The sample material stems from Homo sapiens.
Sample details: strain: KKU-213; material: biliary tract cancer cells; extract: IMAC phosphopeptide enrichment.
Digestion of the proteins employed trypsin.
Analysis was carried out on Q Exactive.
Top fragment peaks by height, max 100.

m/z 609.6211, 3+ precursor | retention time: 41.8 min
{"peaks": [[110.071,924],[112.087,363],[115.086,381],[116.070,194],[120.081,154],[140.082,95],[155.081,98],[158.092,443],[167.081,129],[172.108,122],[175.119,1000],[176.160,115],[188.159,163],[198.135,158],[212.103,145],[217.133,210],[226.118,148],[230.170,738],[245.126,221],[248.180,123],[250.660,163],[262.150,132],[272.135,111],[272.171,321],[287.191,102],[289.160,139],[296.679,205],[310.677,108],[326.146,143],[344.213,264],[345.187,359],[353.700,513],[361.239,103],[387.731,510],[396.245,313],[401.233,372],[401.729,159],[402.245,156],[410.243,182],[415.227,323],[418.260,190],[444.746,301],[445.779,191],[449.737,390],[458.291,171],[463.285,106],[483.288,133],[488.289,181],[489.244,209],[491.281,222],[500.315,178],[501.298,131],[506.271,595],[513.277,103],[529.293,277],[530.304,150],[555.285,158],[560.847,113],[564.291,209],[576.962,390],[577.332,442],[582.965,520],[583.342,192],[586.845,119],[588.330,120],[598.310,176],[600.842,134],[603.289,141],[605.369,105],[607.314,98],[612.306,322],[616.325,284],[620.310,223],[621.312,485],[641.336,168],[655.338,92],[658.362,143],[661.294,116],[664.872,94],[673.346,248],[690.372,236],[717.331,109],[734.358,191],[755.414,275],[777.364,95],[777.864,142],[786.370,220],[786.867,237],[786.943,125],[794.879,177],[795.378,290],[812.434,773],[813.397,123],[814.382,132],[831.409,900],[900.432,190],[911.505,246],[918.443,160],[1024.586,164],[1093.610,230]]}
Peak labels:
y1 +R 175.119
y2 +S 262.150
y4 +PF 506.271
y5 +N 620.310
y6 +N 734.358
y7 +P 831.409
b1 +[+229.1629]-G 287.191
b2 +N 401.233
b3 +Q 529.293
b4 +S 616.325
b5 +G 673.346
b6++ +R 415.227
b10++ 661.294
y1-NH3 158.092
y2-NH3 245.126
y4-NH3 489.244
y5-NH3 603.289
y6-NH3 717.331
y7-H2O 813.397
y7-NH3 814.382
y8-H3PO4 900.432
b4-H2O 598.310
b5-H2O 655.338
b7-H3PO4++ 449.737
b9-H3PO4++ 555.285
b10-H3PO4++ 612.306
a3 501.298
a4 588.330
prec-H3PO4+++ 576.962
internal-PNN 326.146
immonium R-NH3 112.087
immonium F 120.081
intact tag 230.170
Peptide call: [+229.1629]-GNQSGRS[+79.9663]PNNPFSR
Reliability: firm
Chemical formula: C69[13C]4H117N25[15N]O27P; Calculated mass: 1825.8424 Da; Mass error: -0.5 ppm; Bonds covered: 12 of 13; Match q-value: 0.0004; Species: Homo sapiens; Neutral mass: 1825.841 Da